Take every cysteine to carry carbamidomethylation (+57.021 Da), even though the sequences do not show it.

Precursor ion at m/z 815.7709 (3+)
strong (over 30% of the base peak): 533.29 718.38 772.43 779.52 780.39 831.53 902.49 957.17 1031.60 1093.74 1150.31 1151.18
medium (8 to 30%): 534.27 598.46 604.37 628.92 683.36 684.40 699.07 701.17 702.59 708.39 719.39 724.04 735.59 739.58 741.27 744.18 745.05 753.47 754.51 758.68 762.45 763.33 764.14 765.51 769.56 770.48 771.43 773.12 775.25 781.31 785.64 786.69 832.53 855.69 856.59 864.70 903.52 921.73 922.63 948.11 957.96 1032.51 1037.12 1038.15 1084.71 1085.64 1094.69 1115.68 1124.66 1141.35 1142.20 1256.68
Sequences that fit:
1. VVVEKPFGTDLASAEALNACLLK (0.99)
Modified residues: only the fixed ones
Monoisotopic mass: 2444.2985 Da
Precursor error: -3.1 ppm
Cleavages seen: 11 of 22
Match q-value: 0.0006
Taxon: Pseudomonas putida
Observed mass: 2444.291 Da
Order not shown by the fragments: V1-T9, D10-A12, S13-A14
What each peak is: 533.29 is y4 | 604.37 is y5 | 718.38 is y6 | 831.53 is y7 | 902.49 is y8 | 1031.60 is y9 | 745.05 is y14^2 | 1256.68 is b12 | 628.92 is b12^2 | 772.43 is b15^2 | 864.70 is b17^2 | 921.73 is b18^2 | 957.17 is b19^2 | 1037.12 is b20^2 | 1093.74 is b21^2 | 1150.31 is b22^2 | 948.11 is b19-H2O^2 | 534.27 is y4 M+1 | 719.39 is y6 M+1 | 832.53 is y7 M+1 | 903.52 is y8 M+1 | 1032.51 is y9 M+1

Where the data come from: The sample derives from Pseudomonas putida KT2440. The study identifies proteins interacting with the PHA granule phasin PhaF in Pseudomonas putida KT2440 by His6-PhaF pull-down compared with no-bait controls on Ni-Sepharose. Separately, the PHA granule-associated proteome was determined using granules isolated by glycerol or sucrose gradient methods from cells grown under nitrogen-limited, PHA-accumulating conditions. Sample details: strain: KT2440; material: PHA granules; medium: M63 nitrogen-limited minimal medium with 15 mM sodium octanoate; time: 24 hours; extract: sucrose gradient granule isolation. The digesting enzyme was trypsin. Instrument and fragmentation method: LTQ Orbitrap Velos, CID. The fragment scans are low resolution (about ±0.5 m/z).